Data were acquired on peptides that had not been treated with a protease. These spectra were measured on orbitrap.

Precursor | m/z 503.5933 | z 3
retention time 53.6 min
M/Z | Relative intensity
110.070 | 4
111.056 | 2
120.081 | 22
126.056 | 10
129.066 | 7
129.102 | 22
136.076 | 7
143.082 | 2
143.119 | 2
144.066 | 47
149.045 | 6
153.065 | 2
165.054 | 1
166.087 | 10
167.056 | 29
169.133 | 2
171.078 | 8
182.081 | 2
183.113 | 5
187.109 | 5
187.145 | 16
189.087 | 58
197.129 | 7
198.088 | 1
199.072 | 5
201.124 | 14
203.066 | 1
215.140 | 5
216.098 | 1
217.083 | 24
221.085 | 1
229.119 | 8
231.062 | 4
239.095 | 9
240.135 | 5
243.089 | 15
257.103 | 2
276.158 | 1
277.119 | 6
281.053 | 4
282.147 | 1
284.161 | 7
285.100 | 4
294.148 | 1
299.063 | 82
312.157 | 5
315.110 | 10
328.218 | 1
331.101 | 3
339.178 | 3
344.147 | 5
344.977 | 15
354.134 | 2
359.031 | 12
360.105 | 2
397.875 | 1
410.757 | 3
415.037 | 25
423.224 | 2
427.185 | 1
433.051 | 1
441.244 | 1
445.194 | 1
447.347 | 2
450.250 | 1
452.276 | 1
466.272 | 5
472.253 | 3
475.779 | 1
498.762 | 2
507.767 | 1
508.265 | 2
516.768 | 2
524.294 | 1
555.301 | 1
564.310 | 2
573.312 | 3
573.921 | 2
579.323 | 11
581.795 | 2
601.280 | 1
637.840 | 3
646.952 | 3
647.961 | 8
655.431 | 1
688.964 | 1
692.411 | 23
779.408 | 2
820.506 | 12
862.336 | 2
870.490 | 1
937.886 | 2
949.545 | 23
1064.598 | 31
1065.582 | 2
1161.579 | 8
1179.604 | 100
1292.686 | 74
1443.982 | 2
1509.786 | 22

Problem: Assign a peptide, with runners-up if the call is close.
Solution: DTIDDEKLRKEF
Confidence: secure, 99%

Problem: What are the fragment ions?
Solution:
y9 1179.604
y10 1292.686
a2 189.087
b2 217.083
y5 692.411
y7 949.545
immonium F 120.081
int(TI-28) 187.145
int(ID-28) 201.124
y6 820.506
y4 579.323
y1 166.087
int(ID) 229.119
int(TI-18) 197.129
y2-18 277.119
int(TI) 215.140
b2-18 199.072
b3-18 312.157
int(IDD) 344.147
y7-18^2 466.272
int(DD) 231.062
y6^2 410.757
y10-18^2 637.840
y9-17^2 581.795
y3 423.224
int(DDE) 360.105
b4-18 427.185
b4 445.194
int(DD-28) 203.066

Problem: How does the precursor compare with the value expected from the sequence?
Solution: Calculated m/z 503.5912 implies an error of +4.1 ppm.

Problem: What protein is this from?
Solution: Polyadenylate-binding protein 4 (PABPC4, Q13310), residues 303 to 314.

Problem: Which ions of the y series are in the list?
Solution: y1, y3, y4, y5, y6, y7, y9 and y10.